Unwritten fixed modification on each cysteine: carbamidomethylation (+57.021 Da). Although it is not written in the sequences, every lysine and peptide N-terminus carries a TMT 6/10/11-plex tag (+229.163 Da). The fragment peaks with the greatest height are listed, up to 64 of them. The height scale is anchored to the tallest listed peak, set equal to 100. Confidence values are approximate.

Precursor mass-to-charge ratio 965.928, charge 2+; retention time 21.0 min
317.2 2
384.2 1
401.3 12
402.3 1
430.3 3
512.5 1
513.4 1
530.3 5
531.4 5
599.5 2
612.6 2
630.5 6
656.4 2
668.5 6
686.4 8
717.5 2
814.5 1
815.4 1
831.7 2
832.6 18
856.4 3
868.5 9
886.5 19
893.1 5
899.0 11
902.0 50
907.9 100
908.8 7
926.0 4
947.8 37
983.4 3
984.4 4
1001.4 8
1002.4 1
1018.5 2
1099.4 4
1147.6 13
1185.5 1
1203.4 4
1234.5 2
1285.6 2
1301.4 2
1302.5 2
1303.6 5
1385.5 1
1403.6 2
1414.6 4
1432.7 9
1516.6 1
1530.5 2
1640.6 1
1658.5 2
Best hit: SLTVSDDAESS[Phospho]EPER
Conf.: 0.95
Chemical formula: C72[13C]4H125N19[15N]O36P; Theoretical neutral mass: 1929.8408 Da; Cleavages seen: 10 of 14; From protein: Biorientation of chromosomes in cell division protein 1-like 1 (BOD1L1, Q8NFC6); Observed mass: 1929.841 Da; Residues the ladder does not order: S1-L2, S10-S11, P13-R15
Fragment ions: 401.3 is y3, 530.3 is y4, 984.4 is y8, 1099.4 is y9, 1301.4 is y11, 430.3 is b2, 531.4 is b3, 630.5 is b4, 717.5 is b5, 832.6 is b6, 947.8 is b7, 1018.5 is b8, 1147.6 is b9, 599.5 is y5-H3PO4, 686.4 is y6-H3PO4, 815.4 is y7-H3PO4, 886.5 is y8-H3PO4, 1001.4 is y9-H3PO4, 1203.4 is y11-H3PO4, 1403.6 is y13-H3PO4, 612.6 is b4-H2O, 814.5 is b6-H2O, 1303.6 is b11-H3PO4, 1432.7 is b12-H3PO4, 1002.4 is y9-H3PO4 13C

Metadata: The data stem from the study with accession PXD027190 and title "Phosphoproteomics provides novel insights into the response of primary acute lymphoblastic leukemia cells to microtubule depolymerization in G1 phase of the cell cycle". The analysed material came from Homo sapiens. Experimental condition: strain: ALL-5 primary acute lymphoblastic leukemia cells; material: cells (G1 phase, elutriated); health: acute lymphoblastic leukemia; medium: Iscove's Modified Dulbecco's Medium with supplements; extract: phosphopeptide enriched (TiO2 and Fe-NTA). The protease here was trypsin. These spectra were measured on Orbitrap Fusion Lumos. Fragment tolerance: 0.5 m/z.